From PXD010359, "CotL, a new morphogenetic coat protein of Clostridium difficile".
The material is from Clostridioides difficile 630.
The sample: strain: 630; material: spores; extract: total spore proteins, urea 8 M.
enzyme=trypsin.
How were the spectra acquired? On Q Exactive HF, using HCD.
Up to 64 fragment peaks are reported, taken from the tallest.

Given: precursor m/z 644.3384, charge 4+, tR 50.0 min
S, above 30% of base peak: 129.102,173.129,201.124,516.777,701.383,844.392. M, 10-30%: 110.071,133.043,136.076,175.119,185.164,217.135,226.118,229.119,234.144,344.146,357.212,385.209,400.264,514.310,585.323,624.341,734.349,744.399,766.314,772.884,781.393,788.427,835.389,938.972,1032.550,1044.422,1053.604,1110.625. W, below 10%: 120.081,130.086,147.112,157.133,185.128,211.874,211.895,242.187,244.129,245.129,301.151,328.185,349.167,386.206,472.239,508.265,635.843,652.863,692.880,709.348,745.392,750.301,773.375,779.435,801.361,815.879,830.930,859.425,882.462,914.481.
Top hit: IKDLDIDTVC(cam)PGHGPVLTENPRK 0.99
Mods: carbamidomethylation on C10
Molecular formula: C111H184N32O36S
Theoretical neutral mass: 2573.3272 Da
Precursor error: -1.0 ppm
Share of listed intensity explained: 48%
From protein: Oxidoreductase (CD630_16230, Q186H7)
Protein positions: 217-239
Species: Clostridioides difficile
Measured neutral mass: 2573.324 Da
Residues the ladder does not order: I1-K2, L4-D5, D7-T8, P15-V16, T18-E19, P21-R22
Ions assigned: 110.071 [Imm-H]; 129.102 [y1-H2O]; 130.086 [y1-NH3]; 133.043 [Imm-C(cam)]; 147.112 [y1]; 242.187 [b2]; 344.146 [DLD internal]; 357.212 [b3]; 400.264 [y3]; 472.239 [KDLD internal]; 514.310 [y4]; 585.323 [b5]; 624.341 [y11^2]; 652.863 [y12^2]; 692.880 [y13-NH3^2]; 701.383 [y13^2]; 744.399 [y6]; 772.884 [y14-NH3^2]; 781.393 [y14^2]; 830.930 [y15^2]; 859.425 [b16^2]; 914.481 [b8]; 938.972 [y17^2]; 1053.604 [y9]; 1110.625 [y10]